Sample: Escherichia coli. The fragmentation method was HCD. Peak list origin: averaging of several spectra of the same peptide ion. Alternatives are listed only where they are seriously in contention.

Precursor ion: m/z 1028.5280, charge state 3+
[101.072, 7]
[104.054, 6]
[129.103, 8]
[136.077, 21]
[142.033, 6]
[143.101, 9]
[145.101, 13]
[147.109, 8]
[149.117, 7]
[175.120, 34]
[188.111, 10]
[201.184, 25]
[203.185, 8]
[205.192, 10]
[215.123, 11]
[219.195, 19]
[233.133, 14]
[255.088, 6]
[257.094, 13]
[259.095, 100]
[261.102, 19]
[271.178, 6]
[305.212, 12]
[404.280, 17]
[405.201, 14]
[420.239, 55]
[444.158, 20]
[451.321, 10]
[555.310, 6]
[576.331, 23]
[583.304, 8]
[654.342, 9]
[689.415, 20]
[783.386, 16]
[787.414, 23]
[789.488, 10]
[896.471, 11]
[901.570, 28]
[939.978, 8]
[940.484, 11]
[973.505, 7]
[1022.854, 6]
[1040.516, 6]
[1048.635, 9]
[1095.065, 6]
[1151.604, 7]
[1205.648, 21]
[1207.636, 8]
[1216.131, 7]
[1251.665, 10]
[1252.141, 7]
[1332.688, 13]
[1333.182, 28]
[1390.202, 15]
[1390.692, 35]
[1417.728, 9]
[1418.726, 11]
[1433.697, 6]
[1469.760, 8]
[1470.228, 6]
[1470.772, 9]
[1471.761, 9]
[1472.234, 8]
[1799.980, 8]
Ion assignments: 101.072 -> immonium Q, 104.054 -> immonium M, 136.077 -> immonium Y, 175.120 -> y1, 271.178 -> y2-NH3, 305.212 -> intact tag, 420.239 -> b1, 555.310 -> a2, 583.304 -> b2, 654.342 -> b3, 783.386 -> b4, 787.414 -> y13^2, 896.471 -> b5, 939.978 -> b14^2, 940.484 -> b14^2+i, 973.505 -> y17^2, 1022.854 -> parent-NH3^3, 1205.648 -> y10, 1207.636 -> b8-H2O, 1332.688 -> y23^2, 1333.182 -> y23^2+i, 1390.202 -> b22-NH3^2, 1390.692 -> b22-NH3^2+i, 1417.728 -> y12, 1418.726 -> y12+i
Leading candidate: [iTRAQ8plex]-DYAELLESVADRPDAEMLQTMLLR, 90%
Elemental formula: C126[13C]7H219N34[15N]O44S2
Calculated mass: 3082.5622 Da
Bond coverage: 10 of 23
Protein: Ribonuclease R (rnr, P21499)
Position in protein: 518-541
Taxon: Escherichia coli
Residues the ladder does not order: L6-E7, S8-D11, P13-D14, A15-L23